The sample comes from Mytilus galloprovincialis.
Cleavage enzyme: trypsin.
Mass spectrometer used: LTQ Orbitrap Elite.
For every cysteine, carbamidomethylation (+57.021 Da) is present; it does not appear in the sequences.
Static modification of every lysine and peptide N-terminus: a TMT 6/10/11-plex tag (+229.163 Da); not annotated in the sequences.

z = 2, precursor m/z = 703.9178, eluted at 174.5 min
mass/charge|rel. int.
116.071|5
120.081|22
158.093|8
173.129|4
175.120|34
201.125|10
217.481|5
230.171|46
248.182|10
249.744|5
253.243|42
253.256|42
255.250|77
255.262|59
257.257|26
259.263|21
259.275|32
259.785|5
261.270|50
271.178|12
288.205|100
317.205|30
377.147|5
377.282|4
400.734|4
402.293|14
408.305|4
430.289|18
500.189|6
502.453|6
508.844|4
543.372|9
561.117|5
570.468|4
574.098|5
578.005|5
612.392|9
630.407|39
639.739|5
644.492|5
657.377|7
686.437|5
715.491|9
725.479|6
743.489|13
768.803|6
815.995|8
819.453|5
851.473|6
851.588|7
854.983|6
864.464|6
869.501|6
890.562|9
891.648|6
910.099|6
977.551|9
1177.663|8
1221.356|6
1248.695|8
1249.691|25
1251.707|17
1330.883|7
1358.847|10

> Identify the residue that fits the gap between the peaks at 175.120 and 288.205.
A residue mass of 113.084, that of leucine or isoleucine (L/I), matches the observed gap of 113.085.

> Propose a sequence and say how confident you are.
SIISLFNDLR - high, 99%

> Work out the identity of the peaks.
ion	m/z
y2	288.21
cleaved tag	230.17
b4	630.41
y1	175.12
b1	317.21
Imm-F	120.08
b2	430.29
a2	402.29
b5	743.49
y2-NH3	271.18
b4-H2O	612.39
b6	890.56
b3	543.37
y8	977.55
y1-NH3	158.09
y7	864.46
b5-H2O	725.48
int FND	377.15

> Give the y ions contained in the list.
y1, y2, y7 and y8.